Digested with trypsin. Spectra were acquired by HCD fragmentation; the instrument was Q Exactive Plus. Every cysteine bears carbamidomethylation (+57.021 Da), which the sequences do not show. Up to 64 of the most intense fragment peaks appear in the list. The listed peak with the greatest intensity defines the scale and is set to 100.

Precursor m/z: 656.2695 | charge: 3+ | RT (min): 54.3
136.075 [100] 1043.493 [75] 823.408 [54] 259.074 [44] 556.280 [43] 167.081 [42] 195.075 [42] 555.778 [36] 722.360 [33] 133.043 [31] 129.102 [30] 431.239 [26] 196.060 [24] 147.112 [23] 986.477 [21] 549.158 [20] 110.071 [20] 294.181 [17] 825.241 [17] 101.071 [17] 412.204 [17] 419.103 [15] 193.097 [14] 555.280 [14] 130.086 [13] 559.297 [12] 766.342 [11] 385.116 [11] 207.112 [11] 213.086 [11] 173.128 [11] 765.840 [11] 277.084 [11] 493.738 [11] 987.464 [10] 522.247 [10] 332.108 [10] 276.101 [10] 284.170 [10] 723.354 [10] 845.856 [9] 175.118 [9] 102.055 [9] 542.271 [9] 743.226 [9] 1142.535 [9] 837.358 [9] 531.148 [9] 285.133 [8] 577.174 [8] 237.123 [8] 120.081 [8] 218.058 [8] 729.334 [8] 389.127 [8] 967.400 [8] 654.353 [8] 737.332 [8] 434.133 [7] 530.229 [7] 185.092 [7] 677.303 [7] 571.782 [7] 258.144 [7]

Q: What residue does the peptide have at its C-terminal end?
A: Lysine, symbol K.

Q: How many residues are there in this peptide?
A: Residue count: 16.

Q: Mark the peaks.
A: 147.112 y1+; 294.181 y2+; 431.239 y3+; 559.297 y4+; 722.360 y5+; 823.408 y6+; 412.204 y6++; 986.477 y7+; 493.738 y7++; 1043.493 y8+; 522.247 y8++; 571.782 y9++; 737.332 y12++; 765.840 y13++; 845.856 y14++; 277.084 b2+; 825.241 b7+; 129.102 y1-H2O+; 130.086 y1-NH3+; 542.271 y4-NH3+; 213.086 b2-CH4SO+; 259.074 b2-H2O+; 419.103 b3-H2O+; 577.174 b5-H2O+; 102.055 a1+; 218.058 internal CG; 285.133 internal HF; 332.108 internal TDD; 389.127 internal GTDD; 434.133 internal CGTD; 101.071 imm. Q; 110.071 imm. H; 120.081 imm. F; 133.043 imm. C(cam); 136.075 imm. Y; 766.342 y13++ 13C

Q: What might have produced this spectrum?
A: EM[+15.9949]CGTDDVGYTYQHFK [0.99]